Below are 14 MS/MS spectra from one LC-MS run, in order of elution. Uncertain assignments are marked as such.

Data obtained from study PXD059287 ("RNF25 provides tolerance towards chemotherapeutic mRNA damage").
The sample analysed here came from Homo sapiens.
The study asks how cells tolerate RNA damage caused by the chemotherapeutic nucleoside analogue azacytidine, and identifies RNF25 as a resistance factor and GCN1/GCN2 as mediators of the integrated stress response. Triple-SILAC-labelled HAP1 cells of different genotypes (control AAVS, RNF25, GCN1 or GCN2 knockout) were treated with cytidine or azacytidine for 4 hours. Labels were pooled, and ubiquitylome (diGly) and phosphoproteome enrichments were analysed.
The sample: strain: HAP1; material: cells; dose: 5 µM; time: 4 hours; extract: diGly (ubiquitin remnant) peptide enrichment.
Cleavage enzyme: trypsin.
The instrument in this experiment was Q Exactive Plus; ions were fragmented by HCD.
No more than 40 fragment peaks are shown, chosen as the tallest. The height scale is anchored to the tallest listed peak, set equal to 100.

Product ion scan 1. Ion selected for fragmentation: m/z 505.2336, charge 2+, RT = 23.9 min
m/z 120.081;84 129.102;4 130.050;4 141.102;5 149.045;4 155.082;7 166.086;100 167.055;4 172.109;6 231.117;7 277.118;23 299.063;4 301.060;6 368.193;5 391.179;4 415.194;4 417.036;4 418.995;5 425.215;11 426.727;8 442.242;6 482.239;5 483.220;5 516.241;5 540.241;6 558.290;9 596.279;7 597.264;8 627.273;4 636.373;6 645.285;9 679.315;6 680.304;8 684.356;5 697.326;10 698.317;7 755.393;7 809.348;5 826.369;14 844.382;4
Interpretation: QAK[+114.0429]GDTEF
Match probability: 0.90
Modifications: a diglycine remnant of ubiquitin on K3
Precursor mass error: +1.4 ppm
Bonds covered: 2 of 7
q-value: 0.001
Protein match: Calcyclin-binding protein (CACYBP, Q9HB71)
Identified fragments: 120.081: imm F, 166.086: y1, 172.109: a2, 277.118: y2-H2O, 415.194: int(K[+114.0429]GD), 425.215: b3-NH3, 442.242: b3, 482.239: b4-NH3, 516.241: int(K[+114.0429]GDT), 596.279: b5-H2O, 597.264: b5-NH3, 697.326: b6-H2O, 698.317: b6-NH3, 826.369: b7-H2O, 844.382: b7

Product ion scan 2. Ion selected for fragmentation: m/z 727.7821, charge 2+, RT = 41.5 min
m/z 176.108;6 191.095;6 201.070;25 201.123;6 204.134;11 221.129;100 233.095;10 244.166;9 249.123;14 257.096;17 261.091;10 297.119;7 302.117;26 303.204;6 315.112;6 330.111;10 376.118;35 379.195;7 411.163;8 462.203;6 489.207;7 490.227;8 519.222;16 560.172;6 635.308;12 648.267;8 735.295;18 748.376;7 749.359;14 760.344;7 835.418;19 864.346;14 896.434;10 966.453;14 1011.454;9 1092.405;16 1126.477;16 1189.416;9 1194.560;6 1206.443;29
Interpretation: TFNC[+125.0477]ESEGC[+125.0477]SK
Match probability: 0.90
Protein match: Metal regulatory transcription factor 1 (MTF1, Q14872)
Identified fragments: 221.129: a2, 249.123: b2, 462.203: y3, 519.222: y4, 648.267: y5, 735.295: y6, 864.346: y7, 1092.405: y8, 1189.416: y9-NH3, 1206.443: y9

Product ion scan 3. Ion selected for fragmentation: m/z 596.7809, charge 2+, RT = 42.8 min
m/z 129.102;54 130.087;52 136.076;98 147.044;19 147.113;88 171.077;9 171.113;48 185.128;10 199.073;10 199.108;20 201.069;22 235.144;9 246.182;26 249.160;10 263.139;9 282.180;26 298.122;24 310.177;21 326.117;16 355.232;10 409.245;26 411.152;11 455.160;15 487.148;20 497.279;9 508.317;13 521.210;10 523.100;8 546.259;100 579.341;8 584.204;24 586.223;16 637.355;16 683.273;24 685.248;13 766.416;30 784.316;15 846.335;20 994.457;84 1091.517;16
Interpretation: TPC[+125.0477]EEVYVK
Match probability: 0.90
Protein match: Filamin-C (FLNC, Q14315)
Identified fragments: 129.102: y1-H2O, 130.087: y1-NH3, 136.076: imm Y, 147.113: y1, 171.113: a2, 199.108: b2, 235.144: int(VY-CO), 246.182: y2, 263.139: int(VY), 298.122: int(PC[+125.0477]-CO), 310.177: y5-H2O^2, 326.117: int(PC[+125.0477]), 409.245: y3, 455.160: int(PC[+125.0477]E), 487.148: int(C[+125.0477]EE), 508.317: y4, 546.259: y8^2, 584.204: int(PC[+125.0477]EE), 586.223: int(C[+125.0477]EEV), 637.355: y5, 683.273: int(PC[+125.0477]EEV), 685.248: b5, 784.316: b6, 846.335: int(PC[+125.0477]EEVY), 994.457: y7, 1091.517: y8

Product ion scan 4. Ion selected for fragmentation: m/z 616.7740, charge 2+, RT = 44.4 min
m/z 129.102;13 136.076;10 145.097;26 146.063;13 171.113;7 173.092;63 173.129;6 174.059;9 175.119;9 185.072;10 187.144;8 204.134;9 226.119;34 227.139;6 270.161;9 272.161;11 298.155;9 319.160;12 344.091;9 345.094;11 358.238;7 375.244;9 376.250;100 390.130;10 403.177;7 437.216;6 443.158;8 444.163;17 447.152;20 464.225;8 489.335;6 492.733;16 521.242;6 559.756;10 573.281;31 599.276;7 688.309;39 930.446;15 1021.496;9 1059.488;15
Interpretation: [+42.0106]-MEK[+114.0429]DGLC[+125.0477]R
Match probability: 0.90
Protein match: Cyclin-dependent kinase 6 (CDK6, Q00534)
Identified fragments: 146.063: a1, 174.059: b1, 175.119: y1, 403.177: y2, 521.242: y7-H2O^2, 573.281: y4, 688.309: y5, 930.446: y6, 1059.488: y7

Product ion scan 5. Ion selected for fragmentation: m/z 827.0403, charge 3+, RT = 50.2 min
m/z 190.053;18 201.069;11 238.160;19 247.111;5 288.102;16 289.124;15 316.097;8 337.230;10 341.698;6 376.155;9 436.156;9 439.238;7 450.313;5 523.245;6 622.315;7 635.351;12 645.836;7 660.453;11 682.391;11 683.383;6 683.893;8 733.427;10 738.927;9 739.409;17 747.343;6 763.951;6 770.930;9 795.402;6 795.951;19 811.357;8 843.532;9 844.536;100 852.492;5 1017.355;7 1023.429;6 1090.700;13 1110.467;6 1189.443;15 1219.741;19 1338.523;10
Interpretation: TAGEDC[+125.0477]RSEDPPDELGPPLAER
Match probability: 0.60
Identified fragments: 341.698: y6^2, 645.836: y12^2, 682.391: y6, 739.409: y7, 852.492: y8, 1189.443: b10

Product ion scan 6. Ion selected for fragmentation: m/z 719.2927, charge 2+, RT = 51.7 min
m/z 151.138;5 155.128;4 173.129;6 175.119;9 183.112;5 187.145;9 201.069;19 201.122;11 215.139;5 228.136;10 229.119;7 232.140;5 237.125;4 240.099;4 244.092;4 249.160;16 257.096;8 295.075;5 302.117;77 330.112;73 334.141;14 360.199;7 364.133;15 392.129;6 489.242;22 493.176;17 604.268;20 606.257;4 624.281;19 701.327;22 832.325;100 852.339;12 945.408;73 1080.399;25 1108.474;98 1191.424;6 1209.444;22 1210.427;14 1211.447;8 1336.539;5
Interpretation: TC[+125.0477]YIC[+125.0477]DEQGR
Match probability: 0.90
Protein match: Protein AF-10 (MLLT10, P55197)
Identified fragments: 175.119: y1, 232.140: y2, 302.117: a2, 330.112: b2, 360.199: y3, 364.133: int(C[+125.0477]Y-CO), 392.129: int(C[+125.0477]Y), 489.242: y4, 493.176: b3, 604.268: y5, 606.257: b4, 832.325: y6, 945.408: y7, 1108.474: y8, 1336.539: y9

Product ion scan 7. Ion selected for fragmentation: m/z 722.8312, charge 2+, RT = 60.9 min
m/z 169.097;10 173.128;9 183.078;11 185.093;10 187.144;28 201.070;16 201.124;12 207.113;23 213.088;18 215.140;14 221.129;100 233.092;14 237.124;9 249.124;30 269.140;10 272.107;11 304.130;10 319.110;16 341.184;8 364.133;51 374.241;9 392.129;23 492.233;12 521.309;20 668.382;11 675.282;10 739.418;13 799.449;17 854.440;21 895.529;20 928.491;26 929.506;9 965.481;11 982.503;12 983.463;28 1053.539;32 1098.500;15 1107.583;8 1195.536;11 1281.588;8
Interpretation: YC[+125.0477]AQDAFFQVK
Match probability: 0.90
Protein match: Delta(3,5)-Delta(2,4)-dienoyl-CoA isomerase, mitochondrial (ECH1, Q13011)
Identified fragments: 364.133: a2, 374.241: y3, 392.129: b2, 521.309: y4, 668.382: y5, 739.418: y6, 854.440: y7, 965.481: y8-NH3, 982.503: y8, 1053.539: y9, 1281.588: y10

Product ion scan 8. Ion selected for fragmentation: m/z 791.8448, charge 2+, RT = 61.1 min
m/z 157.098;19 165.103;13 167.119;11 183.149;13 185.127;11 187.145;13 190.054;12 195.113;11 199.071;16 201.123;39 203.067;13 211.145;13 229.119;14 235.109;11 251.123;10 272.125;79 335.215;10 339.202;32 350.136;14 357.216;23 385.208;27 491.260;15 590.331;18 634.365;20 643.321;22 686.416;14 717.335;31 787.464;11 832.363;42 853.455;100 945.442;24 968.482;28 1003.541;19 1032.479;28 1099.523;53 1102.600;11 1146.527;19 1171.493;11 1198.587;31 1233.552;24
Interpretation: SDFSNSLDSLC[+125.0477]NR
Match probability: 0.90
Protein match: Mediator of RNA polymerase II transcription subunit 12 (MED12, Q93074)
Identified fragments: 203.067: b2, 350.136: b3, 717.335: y5, 832.363: y6, 945.442: y7, 1032.479: y8, 1146.527: y9, 1233.552: y10

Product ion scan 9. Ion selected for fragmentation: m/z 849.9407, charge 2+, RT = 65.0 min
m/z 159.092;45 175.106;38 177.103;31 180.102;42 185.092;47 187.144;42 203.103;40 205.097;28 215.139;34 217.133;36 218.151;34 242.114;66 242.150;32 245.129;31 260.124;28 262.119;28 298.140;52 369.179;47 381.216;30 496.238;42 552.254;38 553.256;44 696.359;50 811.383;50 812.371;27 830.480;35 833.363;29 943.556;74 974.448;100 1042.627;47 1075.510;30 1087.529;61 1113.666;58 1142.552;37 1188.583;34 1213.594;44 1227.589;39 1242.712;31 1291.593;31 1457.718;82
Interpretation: [+42.0106]-MDPAEAVLQEKALK[+114.0429]
Match probability: 0.60
Lower-ranked matches: [+42.0106]-MDPAEAVLQEK[+114.0429]ALK [0.25]
Protein match: F-box/WD repeat-containing protein 1A (BTRC, Q9Y297)
Identified fragments (top candidate): 830.480: y6, 943.556: y7, 1042.627: y8, 1113.666: y9, 1242.712: y10
Apparently also in the isolation window: TTGFGM[+15.9949]IYDSLDYAK, charge 2, m/z 849.39; its peaks: 203.103: b2, 218.151: y2, 260.124: b3, 381.216: y3, 496.238: y4, 696.359: y6, 811.383: y7, 974.448: y8, 1087.529: y9, 1291.593: y11

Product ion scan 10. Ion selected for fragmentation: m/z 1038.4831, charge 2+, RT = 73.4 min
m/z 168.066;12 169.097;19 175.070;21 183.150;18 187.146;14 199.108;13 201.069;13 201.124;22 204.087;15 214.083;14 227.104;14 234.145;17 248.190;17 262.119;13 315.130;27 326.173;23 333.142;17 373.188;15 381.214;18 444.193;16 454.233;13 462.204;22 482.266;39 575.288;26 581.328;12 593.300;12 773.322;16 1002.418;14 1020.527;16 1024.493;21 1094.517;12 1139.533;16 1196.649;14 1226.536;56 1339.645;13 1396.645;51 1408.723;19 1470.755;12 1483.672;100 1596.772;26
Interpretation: SSGTFLSGLSDC[+125.0477]TNVTFSK
Match probability: 0.90
Protein match: RRP12-like protein (RRP12, Q5JTH9)
Identified fragments: 175.070: b2, 201.124: int(LS), 214.083: b3-H2O, 234.145: y2, 315.130: b4-H2O, 333.142: b4, 381.214: y3, 462.204: b5-H2O, 482.266: y4, 575.288: b6-H2O, 581.328: y5, 593.300: b6, 1024.493: y8, 1226.536: y10, 1339.645: y11, 1396.645: y12, 1483.672: y13, 1596.772: y14

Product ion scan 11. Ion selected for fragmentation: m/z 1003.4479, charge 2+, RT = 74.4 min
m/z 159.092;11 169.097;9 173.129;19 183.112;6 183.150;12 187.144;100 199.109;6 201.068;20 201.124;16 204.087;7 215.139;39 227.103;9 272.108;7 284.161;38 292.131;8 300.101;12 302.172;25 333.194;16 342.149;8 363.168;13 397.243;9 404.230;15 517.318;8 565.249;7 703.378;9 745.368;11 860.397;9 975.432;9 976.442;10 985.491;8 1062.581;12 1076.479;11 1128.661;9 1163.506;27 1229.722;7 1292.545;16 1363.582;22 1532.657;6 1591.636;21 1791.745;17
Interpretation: TISLC[+125.0477]AESTDDC[+125.0477]LAWK
Match probability: 0.90
Protein match: Pleckstrin homology domain-containing family B member 2 (PLEKHB2, Q96CS7)
Identified fragments: 159.092: imm W, 173.129: int(IS-CO), 183.112: int(IS-H2O), 187.144: a2, 201.124: int(IS), 215.139: b2, 272.108: int(C[+125.0477]A-CO), 284.161: b3-H2O, 300.101: int(C[+125.0477]A), 302.172: b3, 333.194: y2, 342.149: int(LC[+125.0477]), 397.243: b4-H2O, 404.230: y3, 517.318: y4, 745.368: y5, 860.397: y6, 975.432: y7, 976.442: y7 M+1, 1076.479: y8, 1163.506: y9, 1292.545: y10, 1363.582: y11, 1591.636: y12, 1791.745: y14

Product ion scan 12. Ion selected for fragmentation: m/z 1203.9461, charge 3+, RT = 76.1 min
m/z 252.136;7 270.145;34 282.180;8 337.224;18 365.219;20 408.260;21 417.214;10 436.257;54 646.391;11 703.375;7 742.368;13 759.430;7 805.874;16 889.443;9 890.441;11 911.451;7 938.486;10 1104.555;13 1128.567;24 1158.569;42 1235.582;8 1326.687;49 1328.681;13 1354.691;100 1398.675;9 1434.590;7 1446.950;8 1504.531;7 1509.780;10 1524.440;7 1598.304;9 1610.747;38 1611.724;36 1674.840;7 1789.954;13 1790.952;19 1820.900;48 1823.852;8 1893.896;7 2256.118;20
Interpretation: [+42.0106]-AGVFPYRGPGNPVPGPLAPLPDYMSEEK[+114.0429]LQEK
Match probability: 0.90
Modifications: acetylation on the N-terminus and a diglycine remnant of ubiquitin on K28
Precursor mass error: +5.3 ppm
Bonds covered: 11 of 31
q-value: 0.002
Protein match: Pre-mRNA-processing-splicing factor 8 (PRPF8, Q6P2Q9)
Identified fragments: 252.136: b3-H2O, 270.145: b3, 282.180: int(PLA), 365.219: int(PGPL), 417.214: b4, 436.257: int(PGPLA), 759.430: y5, 805.874: y12^2, 890.441: b8, 1104.555: y8, 1128.567: y19^2, 1158.569: b11, 1235.582: y9, 1354.691: b13, 1398.675: y10, 1610.747: y12, 1789.954: b18, 1790.952: b18 M+1, 1820.900: y14, 2256.118: y19

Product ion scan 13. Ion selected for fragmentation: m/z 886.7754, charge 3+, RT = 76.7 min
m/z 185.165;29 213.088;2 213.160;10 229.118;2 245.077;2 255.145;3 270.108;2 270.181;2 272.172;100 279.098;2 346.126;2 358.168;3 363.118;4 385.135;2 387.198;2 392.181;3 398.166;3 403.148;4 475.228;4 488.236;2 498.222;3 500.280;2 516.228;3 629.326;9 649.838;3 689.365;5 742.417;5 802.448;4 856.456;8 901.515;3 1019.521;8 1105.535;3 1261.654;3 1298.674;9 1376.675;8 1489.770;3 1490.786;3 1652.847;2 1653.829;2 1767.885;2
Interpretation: VLGTEDLYDYIDK[+114.0429]YNIELDPR
Match probability: 0.99
Modifications: a diglycine remnant of ubiquitin on K13
Precursor mass error: +6.9 ppm
Bonds covered: 14 of 20
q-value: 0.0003
Protein match: Casein kinase II subunit alpha (CSNK2A1, P68400)
Identified fragments: 185.165: a2, 213.088: int(DP), 213.160: b2, 229.118: int(DL), 245.077: int(ED), 255.145: y2-NH3, 270.181: b3, 272.172: y2, 279.098: int(YD), 346.126: int(TED), 387.198: y3, 392.181: int(DLY), 403.148: int(GTED), 500.280: b5, 629.326: y5, 742.417: y6, 856.456: y7, 1019.521: y8, 1261.654: y9, 1376.675: y10, 1489.770: y11, 1652.847: y12, 1767.885: y13

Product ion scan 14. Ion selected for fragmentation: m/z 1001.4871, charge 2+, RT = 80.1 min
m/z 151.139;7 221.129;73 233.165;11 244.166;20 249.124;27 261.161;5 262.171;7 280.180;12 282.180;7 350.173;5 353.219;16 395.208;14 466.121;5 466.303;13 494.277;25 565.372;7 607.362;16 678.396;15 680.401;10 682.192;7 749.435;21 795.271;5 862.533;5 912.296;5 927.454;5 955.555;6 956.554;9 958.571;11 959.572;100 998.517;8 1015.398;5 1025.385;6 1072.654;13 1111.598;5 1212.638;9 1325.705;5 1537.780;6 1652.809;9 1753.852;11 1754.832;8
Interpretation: FLDGDELTLADC[+125.0477]NLLPK
Match probability: 0.90
Identified fragments: 233.165: a2, 244.166: y2, 261.161: b2, 927.454: y7, 998.517: y8, 1111.598: y9, 1212.638: y10, 1325.705: y11